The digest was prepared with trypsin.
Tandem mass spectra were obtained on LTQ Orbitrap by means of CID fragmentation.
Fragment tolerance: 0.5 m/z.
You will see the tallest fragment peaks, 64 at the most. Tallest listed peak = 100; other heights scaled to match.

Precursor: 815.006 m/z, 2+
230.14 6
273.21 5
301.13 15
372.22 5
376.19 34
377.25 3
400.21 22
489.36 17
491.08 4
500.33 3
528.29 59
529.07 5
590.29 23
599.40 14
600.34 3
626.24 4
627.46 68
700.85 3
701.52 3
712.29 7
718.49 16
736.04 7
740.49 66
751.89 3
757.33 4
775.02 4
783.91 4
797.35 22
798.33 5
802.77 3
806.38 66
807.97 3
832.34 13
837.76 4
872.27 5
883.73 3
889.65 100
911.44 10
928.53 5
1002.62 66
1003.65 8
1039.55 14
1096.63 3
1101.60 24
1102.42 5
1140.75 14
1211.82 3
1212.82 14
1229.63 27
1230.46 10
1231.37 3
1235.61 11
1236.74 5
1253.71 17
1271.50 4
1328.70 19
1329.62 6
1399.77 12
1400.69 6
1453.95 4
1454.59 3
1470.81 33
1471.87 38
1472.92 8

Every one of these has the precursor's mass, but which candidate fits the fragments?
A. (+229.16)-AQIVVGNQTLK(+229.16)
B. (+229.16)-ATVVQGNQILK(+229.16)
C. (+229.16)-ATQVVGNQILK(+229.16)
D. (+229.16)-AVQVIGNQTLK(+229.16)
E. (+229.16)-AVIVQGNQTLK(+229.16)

D fits best.

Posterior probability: 0.99
Explained peaks:
376.19 y1
489.36 y2
590.29 y3
718.49 y4
832.34 y5
889.65 y6
1002.62 y7
1101.60 y8
1229.63 y9
1328.70 y10
301.13 b1
400.21 b2
528.29 b3
627.46 b4
740.49 b5
797.35 b6
911.44 b7
1039.55 b8
1140.75 b9
1253.71 b10
701.52 y4-NH3
1211.82 y9-H2O
1235.61 b10-H2O
273.21 a1
372.22 a2
500.33 a3
599.40 a4
806.38 prec-H2O(2+)
377.25 y1 isotope
798.33 b6 isotope
1003.65 y7 isotope
1102.42 y8 isotope
1230.46 y9 isotope
1329.62 y10 isotope